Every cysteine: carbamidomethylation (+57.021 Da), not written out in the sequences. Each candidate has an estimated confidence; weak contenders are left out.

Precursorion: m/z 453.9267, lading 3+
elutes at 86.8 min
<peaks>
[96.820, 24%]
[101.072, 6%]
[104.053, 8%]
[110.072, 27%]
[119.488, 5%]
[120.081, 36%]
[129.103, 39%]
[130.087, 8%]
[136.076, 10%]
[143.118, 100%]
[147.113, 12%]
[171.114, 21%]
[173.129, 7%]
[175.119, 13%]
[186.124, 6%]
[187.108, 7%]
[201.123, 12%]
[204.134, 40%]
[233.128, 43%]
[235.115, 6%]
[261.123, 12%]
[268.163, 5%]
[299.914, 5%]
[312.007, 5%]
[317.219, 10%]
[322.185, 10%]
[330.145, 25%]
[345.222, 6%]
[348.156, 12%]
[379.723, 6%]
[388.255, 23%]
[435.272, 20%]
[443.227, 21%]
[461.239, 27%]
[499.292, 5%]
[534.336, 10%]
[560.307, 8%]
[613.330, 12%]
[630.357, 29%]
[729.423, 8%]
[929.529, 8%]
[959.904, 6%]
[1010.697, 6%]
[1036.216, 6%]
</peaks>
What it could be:
1. GLPYSIVNQALGK 0.99
Formula: C62H102N16O18
Calculated mass: 1358.7558 Da
Protein's organism: Escherichia coli
Residues whose order the peaks leave open: G1-L2, S5-I6, N8-Q9
Labelled peaks: 101.072 is imm. Q | 129.103 is y1-H2O | 130.087 is y1-NH3 | 136.076 is imm. Y | 143.118 is a2 | 147.113 is y1 | 171.114 is b2 | 173.129 is int. SI-CO | 186.124 is y2-H2O | 187.108 is y2-NH3 | 201.123 is int. SI | 204.134 is y2 | 233.128 is int. PY-CO | 261.123 is int. PY | 268.163 is b3 | 317.219 is y3 | 330.145 is int. PYS-H2O | 348.156 is int. PYS | 388.255 is y4 | 461.239 is int. LPYS | 499.292 is y5-NH3 | 560.307 is int. PYSIV | 613.330 is b6-H2O | 630.357 is y6 | 729.423 is y7 | 929.529 is y9

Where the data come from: In terms of species, the sample is from Escherichia coli. Sample conditions: strain: K-12; material: cell pellet; medium: M9 minimal medium with glucose. Digestion protease: trypsin. The peptide ions were fragmented by HCD; the mass spectrometer was Q Exactive Plus.